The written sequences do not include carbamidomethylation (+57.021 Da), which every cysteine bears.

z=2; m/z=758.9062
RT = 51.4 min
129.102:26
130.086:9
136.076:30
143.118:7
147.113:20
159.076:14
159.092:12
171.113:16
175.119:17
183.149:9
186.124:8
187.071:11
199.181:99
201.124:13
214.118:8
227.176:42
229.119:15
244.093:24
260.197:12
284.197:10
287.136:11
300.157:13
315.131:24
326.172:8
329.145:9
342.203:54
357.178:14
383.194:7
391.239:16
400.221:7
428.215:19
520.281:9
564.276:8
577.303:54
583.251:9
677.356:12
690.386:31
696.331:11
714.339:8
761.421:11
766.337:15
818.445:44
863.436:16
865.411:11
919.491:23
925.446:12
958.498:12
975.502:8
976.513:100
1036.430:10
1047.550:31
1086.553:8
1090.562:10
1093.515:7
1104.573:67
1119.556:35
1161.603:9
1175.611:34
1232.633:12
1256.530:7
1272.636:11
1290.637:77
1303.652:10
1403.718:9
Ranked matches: unknown

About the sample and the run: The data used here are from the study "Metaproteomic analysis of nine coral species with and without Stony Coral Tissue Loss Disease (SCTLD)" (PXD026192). Proteolysis: trypsin. The data come from Orbitrap Fusion Lumos.